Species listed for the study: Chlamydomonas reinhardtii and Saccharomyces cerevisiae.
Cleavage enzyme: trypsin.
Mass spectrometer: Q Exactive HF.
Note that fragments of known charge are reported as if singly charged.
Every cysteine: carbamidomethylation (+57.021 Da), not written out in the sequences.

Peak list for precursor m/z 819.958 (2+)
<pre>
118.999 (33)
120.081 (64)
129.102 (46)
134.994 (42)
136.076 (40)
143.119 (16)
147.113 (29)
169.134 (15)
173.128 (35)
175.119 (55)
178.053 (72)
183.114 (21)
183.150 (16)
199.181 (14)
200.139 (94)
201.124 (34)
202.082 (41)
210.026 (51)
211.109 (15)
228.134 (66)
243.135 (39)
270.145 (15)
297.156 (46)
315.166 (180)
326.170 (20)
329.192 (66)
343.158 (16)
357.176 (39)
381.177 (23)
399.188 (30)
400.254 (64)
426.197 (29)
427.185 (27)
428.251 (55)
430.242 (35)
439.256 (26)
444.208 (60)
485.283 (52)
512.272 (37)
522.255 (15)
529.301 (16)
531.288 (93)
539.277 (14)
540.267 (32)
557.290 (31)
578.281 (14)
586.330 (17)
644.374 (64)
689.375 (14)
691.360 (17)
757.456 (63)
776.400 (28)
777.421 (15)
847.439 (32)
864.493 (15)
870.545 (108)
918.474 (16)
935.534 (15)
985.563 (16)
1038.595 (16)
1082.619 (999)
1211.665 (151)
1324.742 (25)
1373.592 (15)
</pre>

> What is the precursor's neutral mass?
First m/z − 1.00728, then × 2: 1637.901 Da.

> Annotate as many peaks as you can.
1082.619 = y_10, 315.166 = b_3, 1211.665 = y_11, 870.545 = y_8, 200.139 = int. NL-CO, 531.288 = y_5, 329.192 = y_3, 228.134 = int. NL, 400.254 = a_4, 644.374 = y_6, 757.456 = y_7, 444.208 = int. SNLE, 428.251 = b_4, 175.119 = y_1, 297.156 = b_3-H2O, 202.082 = int. SN, 243.135 = int. LE, 357.176 = int. NLE, 173.128 = a_2, 430.242 = y_4, 201.124 = b_2, 540.267 = b_5-NH3, 557.290 = b_5, 439.256 = int. PDIL, 1324.742 = y_12, 183.114 = b_2-H2O, 326.170 = int. PDI, 985.563 = y_9, 529.301 = a_5, 539.277 = b_5-H2O

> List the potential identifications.
LSNLEPDILITTPGR - 99%

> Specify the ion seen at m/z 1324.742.
m/z 1324.742 = y_12; the last 12 residues (LEPDILITTPGR), charge 1+.